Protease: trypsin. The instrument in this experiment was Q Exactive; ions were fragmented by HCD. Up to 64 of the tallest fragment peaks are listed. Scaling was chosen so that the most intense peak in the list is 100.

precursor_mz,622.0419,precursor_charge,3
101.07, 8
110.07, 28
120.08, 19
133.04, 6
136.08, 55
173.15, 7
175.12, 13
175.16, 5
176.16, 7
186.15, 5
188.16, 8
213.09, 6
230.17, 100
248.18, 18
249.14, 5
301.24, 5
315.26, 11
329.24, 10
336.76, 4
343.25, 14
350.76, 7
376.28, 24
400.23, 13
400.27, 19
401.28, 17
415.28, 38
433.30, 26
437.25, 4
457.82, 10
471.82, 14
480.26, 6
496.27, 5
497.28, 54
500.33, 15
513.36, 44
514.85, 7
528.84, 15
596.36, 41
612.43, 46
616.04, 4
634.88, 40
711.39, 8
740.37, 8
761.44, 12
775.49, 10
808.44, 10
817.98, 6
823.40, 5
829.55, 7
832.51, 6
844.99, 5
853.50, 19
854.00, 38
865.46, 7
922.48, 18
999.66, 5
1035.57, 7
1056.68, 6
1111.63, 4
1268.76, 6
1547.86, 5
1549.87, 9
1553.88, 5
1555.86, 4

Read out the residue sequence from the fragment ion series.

A neutral mass of 1863.104 Da follows from the precursor at m/z 622.0419 with charge 3+.

The y ions, taken from the C-terminus, build up from water plus a proton (19.018):
y1 376.28: +357.26 = K(+229.16)
y2 433.30: +57.02 = G
y3 596.36: +163.06 = Y
y4 711.39: +115.03 = D
y5 808.44: +97.05 = P
y6 865.46: +57.02 = G
y7 922.48: +57.02 = G
y8 1035.57: +113.09 = L/I
Mass difference, last y ion to MH+: 828.54 = an unresolved gap

Take a proton (1.007) as the start and read the b series from the N-terminus:
b1 343.25: +342.24 = L/I with the terminal +229.16
b3 829.55: +486.30 = possibly E + K(+229.16)
b5 999.66: +170.11 = possibly A + V, or G + L/I
b6 1056.68: +57.02 = G
b8 1268.76: +212.08 = possibly D + P
Delta (MH+ - H2O - last b): 577.34 = an unresolved gap

Reading, N- to C-terminus: [+229.1629]-L<gap 486.30>LGGPDYGK[+229.1629] (unresolved stretches are given as masses). Read L as L or I.

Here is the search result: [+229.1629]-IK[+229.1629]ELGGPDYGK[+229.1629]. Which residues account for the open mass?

486.30 Da is K[+229.1629]E, whose residues add up to 486.300.
Peptide mass: 1863.107 Da (calculated).

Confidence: secure
Labelled peaks: 230.17 -> intact tag | 136.08 -> Y immonium | 596.36 -> y3 | 634.88 -> b8++ | 415.28 -> b3++ | 433.30 -> y2 | 376.28 -> y1 | 922.48 -> y7 | 528.84 -> b6++ | 500.33 -> b5++ | 343.25 -> b1 | 471.82 -> b4++ | 761.44 -> y10++ | 315.26 -> a1 | 808.44 -> y5 | 711.39 -> y4 | 865.46 -> y6 | 1035.57 -> y8 | 829.55 -> b3 | 350.76 -> b2++ | 1056.68 -> b6 | 1268.76 -> b8 | 999.66 -> b5 | 616.04 -> precursor-H2O+++